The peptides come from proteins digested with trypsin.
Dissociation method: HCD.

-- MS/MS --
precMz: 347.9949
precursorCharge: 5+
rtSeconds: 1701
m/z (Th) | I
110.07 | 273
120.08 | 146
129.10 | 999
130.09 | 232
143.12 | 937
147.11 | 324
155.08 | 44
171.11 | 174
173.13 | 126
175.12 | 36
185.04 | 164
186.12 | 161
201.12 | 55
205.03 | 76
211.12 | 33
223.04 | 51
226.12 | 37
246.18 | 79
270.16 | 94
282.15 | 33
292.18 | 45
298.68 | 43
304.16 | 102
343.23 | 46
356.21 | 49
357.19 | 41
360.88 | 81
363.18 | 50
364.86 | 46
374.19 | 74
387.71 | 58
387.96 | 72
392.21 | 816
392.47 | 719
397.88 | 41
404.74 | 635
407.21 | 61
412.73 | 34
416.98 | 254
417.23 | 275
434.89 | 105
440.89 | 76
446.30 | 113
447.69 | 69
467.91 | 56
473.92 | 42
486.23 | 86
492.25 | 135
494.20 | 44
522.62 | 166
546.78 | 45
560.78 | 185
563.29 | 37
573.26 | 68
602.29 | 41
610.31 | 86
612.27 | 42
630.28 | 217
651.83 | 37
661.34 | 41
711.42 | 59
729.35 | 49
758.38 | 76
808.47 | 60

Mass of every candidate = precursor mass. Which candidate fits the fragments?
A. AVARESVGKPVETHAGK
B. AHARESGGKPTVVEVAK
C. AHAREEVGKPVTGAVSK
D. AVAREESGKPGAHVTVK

Choice D, AVAREESGKPGAHVTVK. b and y ion matches: 3 for A, 5 for B, 2 for C and 12 for D.

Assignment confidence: almost certain, 99%
Interpreted peaks: {"110.07": "imm H", "129.10": "y1-18", "130.09": "y1-17", "143.12": "a2", "147.11": "y1", "171.11": "b2", "226.12": "internal-PGA", "246.18": "y2", "270.16": "y8(3+)", "292.18": "y5(2+)", "356.21": "y7(2+)", "357.19": "internal-ARE", "360.88": "y11(3+)", "363.18": "internal-PGAH", "404.74": "y8(2+)", "446.30": "y4", "486.23": "internal-AREE", "522.62": "y15(3+)", "563.29": "internal-PGAHVT", "661.34": "y13-17(2+)", "711.42": "y7", "808.47": "y8"}